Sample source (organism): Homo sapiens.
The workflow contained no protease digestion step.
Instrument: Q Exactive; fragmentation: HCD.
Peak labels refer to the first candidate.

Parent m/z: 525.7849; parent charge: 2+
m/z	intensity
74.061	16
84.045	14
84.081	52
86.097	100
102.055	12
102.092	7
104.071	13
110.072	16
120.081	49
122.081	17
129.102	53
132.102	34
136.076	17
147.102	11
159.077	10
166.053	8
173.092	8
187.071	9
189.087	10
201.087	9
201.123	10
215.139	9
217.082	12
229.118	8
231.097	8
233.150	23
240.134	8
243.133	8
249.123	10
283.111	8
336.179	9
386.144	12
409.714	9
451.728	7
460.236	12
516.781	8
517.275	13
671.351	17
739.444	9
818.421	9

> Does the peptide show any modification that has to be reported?
No, nothing to report.

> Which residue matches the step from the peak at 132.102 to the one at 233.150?
The observed gap, 101.048, agrees with the residue mass of threonine (T), 101.048.

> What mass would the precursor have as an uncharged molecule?
M = (m/z − 1.00728) × 2 = 1049.555 Da.

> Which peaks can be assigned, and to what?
{"immonium T": 74.061, "immonium E-H2O": 84.045, "immonium K-NH3": 84.081, "immonium L/I": 86.097, "immonium E": 102.055, "immonium H": 110.072, "immonium F": 120.081, "y1+": 132.102, "immonium Y": 136.076, "y2-H2O+": 215.139, "y2+": 233.150, "b2-H2O+": 240.134, "internal EI": 243.133, "internal FT": 249.123, "b5++": 336.179, "b6++": 409.714, "b7-NH3++": 451.728, "b7++": 460.236, "p-H2O++": 516.781, "y4+": 517.275, "b5+": 671.351, "b6+": 818.421}

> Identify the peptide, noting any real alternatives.
#1 KEIYHFTL (99%)